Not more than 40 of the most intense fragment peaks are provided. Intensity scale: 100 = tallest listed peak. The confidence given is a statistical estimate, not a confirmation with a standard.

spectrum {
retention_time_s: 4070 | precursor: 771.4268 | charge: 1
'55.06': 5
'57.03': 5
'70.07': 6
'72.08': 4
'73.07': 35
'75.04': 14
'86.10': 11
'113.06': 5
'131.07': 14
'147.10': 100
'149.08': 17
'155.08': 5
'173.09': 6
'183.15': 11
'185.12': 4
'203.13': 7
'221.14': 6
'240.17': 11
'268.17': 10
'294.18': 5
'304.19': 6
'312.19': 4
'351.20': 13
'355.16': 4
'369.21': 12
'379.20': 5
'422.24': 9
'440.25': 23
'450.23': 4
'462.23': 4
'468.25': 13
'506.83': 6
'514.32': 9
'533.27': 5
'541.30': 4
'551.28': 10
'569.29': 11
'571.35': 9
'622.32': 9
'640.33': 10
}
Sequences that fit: {"AEGPITAL": "tentative, 50%", "AEGPLTAI": "tentative, 50%"}
Fragment annotation for the first candidate: 70.07 -> P immonium, 86.10 -> L/I immonium, 173.09 -> a2, 268.17 -> internal-GPI, 294.18 -> internal-PIT-H2O, 304.19 -> y3, 312.19 -> internal-PIT, 355.16 -> b4, 369.21 -> internal-GPIT, 440.25 -> a5, 450.23 -> b5-H2O, 468.25 -> b5, 514.32 -> y5, 541.30 -> a6, 551.28 -> b6-H2O, 569.29 -> b6, 571.35 -> y6, 622.32 -> b7-H2O, 640.33 -> b7

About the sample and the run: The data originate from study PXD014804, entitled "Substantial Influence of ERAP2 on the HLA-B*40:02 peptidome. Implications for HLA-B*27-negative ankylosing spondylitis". The material is from Homo sapiens. Conditions of this sample: strain: HMy2.C1R transfected with HLA-B*40:02; material: B lymphoblastoid cells; extract: HLA class I-bound peptides (W6/32 immunoaffinity, acid elution). These peptides were analyzed without prior protease digestion. Tandem mass spectra were obtained on Q Exactive by means of HCD fragmentation.